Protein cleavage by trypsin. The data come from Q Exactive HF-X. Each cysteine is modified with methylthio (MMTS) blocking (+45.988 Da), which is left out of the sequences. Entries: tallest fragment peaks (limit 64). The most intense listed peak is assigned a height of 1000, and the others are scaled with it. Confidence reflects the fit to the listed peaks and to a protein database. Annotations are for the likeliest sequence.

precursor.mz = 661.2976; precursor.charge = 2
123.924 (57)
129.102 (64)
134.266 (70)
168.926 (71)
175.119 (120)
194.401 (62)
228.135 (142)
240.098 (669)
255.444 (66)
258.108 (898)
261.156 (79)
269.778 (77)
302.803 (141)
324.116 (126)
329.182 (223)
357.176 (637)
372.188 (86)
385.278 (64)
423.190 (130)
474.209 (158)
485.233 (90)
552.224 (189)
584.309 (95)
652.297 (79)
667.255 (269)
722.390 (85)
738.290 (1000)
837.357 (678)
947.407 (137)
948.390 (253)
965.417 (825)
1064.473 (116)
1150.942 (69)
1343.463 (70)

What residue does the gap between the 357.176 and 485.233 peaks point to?
Observed difference: 128.057. Matching residue: glutamine (Q). Residue mass: 128.059.

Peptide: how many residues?
The peptide has 12 residues.

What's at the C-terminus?
R, arginine.

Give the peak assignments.
175.119 y1 +R
324.116 y2 +C
552.224 y4 +EV
667.255 y5 +D
738.290 y6 +A
837.357 y7 +V
965.417 y8 +Q
1064.473 y9 +V
258.108 b3 +(+42.01)-ASG
357.176 b4 +V
485.233 b5 +Q
584.309 b6 +V
947.407 y8-H2O
948.390 y8-NH3
474.209 y8-H2O^2
240.098 b3-H2O
329.182 a4
652.297 prec-H2O^2
228.135 VQ internal
372.188 SGVQ internal

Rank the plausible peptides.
{"(+42.01)-ASGVQVADEVCR": "99%"}

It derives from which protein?
Destrin (DSTN, P60981), residues 2 to 13.

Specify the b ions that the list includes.
b3, b4, b5 and b6.

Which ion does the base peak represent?
The ion at m/z 738.290 is y6, corresponding to the last 6 residues (ADEVCR), charge 1+.

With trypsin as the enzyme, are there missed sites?
Zero.